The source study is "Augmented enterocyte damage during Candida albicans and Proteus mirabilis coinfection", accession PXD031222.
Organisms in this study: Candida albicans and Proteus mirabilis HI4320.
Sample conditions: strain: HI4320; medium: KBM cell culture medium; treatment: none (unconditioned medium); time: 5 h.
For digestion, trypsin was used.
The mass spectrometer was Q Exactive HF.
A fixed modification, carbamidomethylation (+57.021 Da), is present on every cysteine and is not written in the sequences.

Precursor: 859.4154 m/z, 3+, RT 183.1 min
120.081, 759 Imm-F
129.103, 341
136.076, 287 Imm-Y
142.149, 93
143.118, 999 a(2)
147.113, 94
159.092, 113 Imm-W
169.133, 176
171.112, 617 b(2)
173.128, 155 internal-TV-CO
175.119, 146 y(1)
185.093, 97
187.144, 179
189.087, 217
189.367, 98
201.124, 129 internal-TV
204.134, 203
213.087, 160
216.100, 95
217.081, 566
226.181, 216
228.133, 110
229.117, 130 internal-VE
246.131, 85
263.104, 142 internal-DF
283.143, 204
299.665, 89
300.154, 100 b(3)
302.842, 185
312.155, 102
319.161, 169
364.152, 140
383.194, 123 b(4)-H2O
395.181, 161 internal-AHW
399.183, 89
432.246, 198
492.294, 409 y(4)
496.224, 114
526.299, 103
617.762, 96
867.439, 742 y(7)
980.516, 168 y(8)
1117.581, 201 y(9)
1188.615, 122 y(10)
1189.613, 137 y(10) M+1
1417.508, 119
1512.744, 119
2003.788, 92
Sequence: AVETVDFMTAHWAHLPYDFLGR
Confidence: highly likely, 90%
Molecular formula: C120H170N30O32S | Calculated mass: 2575.2318 Da | Protein match: GMP synthase [glutamine-hydrolyzing] (guaA, B4EY59) | Organism: Proteus mirabilis | Stretches of unproven order: A1-V2, T4-W12, P16-D18, F19-G21